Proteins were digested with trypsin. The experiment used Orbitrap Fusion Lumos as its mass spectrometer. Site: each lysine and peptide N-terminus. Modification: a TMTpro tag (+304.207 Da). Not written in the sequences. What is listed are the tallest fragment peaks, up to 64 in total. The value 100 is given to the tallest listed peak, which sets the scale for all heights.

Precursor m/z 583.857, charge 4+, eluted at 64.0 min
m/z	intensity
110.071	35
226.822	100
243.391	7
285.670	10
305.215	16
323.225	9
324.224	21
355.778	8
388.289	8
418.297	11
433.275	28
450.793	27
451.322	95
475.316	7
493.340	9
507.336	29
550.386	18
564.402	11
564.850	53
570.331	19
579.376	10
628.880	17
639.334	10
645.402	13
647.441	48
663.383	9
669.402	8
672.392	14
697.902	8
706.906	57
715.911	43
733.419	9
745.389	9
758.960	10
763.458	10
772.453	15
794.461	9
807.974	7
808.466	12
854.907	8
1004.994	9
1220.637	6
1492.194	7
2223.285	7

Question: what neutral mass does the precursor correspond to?
The m/z less the proton mass (1.00728), all multiplied by 4, is 2331.399 Da.

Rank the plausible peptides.
1. YKLDQSSLAAPVK (prob. 99%)

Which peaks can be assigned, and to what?
305.215 = intact tag | 324.224 = y3++ | 450.793 = b2++ | 451.322 = y1+ | 507.336 = b3++ | 550.386 = y2+ | 564.850 = b4++ | 628.880 = b5++ | 647.441 = y3+ | 663.383 = b6-H2O++ | 672.392 = b6++ | 706.906 = b7-H2O++ | 715.911 = b7++ | 772.453 = b8++ | 807.974 = b9++

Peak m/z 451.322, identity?
m/z 451.322 represents y1+, namely the last residue (K), charge 1+.

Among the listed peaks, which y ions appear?
y1, y2 and y3.